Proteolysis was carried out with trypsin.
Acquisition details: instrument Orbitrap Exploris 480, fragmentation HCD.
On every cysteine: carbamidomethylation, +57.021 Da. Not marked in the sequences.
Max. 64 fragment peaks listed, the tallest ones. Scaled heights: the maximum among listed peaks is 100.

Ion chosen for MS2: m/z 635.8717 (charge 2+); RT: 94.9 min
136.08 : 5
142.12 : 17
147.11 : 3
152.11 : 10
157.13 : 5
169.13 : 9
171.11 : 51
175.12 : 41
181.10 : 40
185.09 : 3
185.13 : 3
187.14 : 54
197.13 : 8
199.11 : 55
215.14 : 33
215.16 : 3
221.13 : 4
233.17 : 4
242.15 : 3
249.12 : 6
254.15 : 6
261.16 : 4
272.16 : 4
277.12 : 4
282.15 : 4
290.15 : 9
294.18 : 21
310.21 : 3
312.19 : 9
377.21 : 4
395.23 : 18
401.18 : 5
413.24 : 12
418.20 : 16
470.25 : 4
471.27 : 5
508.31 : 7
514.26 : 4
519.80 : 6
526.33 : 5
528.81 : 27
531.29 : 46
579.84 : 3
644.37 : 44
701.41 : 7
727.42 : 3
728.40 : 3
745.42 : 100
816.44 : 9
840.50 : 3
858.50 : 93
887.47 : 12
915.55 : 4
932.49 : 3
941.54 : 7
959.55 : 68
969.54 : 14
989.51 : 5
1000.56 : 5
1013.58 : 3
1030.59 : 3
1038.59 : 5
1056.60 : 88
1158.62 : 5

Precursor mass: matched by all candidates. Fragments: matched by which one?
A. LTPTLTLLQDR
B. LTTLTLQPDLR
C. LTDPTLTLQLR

Which one? A, LTPTLTLLQDR. b and y ions matched: 14 for A, 4 for B and 4 for C.

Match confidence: very high
Ion assignments: y_1 = 175.12, y_2 = 290.15, y_3 = 418.20, y_4 = 531.29, y_5 = 644.37, y_6 = 745.42, y_7 = 858.50, y_8 = 959.55, y_9 = 1056.60, y_9++ = 528.81, b_2 = 215.14, b_3 = 312.19, b_4 = 413.24, b_5 = 526.33, y_3-NH3 = 401.18, y_4-NH3 = 514.26, y_8-H2O = 941.54, y_8-H2O++ = 471.27, y_9-H2O = 1038.59, y_9-H2O++ = 519.80, b_2-H2O = 197.13, b_3-H2O = 294.18, b_4-H2O = 395.23, b_5-H2O = 508.31, a_2 = 187.14, internal-TP-CO = 171.11, internal-TP-H2O = 181.10, internal-TP = 199.11, internal-LQ = 242.15